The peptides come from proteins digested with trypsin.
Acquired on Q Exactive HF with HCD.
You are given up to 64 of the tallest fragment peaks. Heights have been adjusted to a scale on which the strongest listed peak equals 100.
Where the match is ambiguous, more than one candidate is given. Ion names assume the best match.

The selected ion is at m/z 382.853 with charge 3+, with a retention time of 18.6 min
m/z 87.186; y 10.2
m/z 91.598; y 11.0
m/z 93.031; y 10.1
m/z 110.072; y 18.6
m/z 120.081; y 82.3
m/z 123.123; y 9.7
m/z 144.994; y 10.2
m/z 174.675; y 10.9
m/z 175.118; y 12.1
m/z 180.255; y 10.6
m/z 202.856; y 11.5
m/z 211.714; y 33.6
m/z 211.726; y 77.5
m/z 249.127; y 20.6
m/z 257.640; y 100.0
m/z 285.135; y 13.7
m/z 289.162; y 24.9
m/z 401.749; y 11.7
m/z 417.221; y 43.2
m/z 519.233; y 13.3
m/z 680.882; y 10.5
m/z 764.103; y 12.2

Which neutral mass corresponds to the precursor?
That works out to 1145.537 Da: (m/z − 1.00728) × 3.

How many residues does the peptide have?
9 residues long.

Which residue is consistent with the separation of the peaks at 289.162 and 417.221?
The distance between the peaks is 128.059, which fits the residue mass of glutamine (Q), 128.059.

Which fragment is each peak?
y1 175.118
y2 289.162
y3 417.221
y4++ 257.640
b4 519.233
y4-NH3++ 249.127
int. FH 285.135
Imm-H 110.072
Imm-F 120.081

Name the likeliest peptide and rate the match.
#1 FFHSNPQNR (98%)

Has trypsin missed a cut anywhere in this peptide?
Zero missed sites.